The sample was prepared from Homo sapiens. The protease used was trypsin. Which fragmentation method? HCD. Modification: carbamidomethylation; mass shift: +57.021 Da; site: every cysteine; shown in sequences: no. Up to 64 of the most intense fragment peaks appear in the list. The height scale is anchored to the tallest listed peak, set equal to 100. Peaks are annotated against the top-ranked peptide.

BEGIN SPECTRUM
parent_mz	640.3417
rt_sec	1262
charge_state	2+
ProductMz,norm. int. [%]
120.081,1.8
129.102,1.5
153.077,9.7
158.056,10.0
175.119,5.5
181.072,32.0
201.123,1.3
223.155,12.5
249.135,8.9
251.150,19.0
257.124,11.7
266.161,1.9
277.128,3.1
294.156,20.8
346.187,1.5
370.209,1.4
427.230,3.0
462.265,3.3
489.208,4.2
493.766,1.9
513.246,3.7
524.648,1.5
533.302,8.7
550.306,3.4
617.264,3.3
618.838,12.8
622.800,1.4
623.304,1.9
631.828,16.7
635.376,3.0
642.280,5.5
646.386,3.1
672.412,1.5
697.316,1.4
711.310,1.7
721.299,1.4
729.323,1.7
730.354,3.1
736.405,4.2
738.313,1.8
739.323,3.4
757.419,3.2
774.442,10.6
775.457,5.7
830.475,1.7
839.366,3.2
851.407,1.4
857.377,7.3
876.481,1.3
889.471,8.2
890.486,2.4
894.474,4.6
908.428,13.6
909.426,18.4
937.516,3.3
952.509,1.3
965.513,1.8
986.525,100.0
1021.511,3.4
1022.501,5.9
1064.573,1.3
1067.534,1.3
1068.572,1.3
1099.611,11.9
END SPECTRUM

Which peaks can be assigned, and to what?
y1 +R 175.12, y4 +SVT 462.27, y5 +A 533.30, y6 +L 646.39, y7 +Q 774.44, y8 +D 889.47, y9 +P 986.53, y9^2 493.77, y10 +L 1099.61, y10^2 550.31, b1 +(+43.01)-H 181.07, b2 +L 294.16, y7-NH3 757.42, b5-NH3 617.26, b6-NH3 730.35, a1 153.08, a2 266.16, precursor-NH3^2 631.83, internal-VT 201.12

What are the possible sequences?
(+43.01)-HLPDQLASVTR - secure

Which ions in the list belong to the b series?
b1 and b2.

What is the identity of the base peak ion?
m/z 986.525 is labelled y9, which refers to the last 9 residues (PDQLASVTR), charge 1+.

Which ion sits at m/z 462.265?
It is y4 at m/z 462.265: the last 4 residues (SVTR), charge 1+.

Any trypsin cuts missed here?
No, none.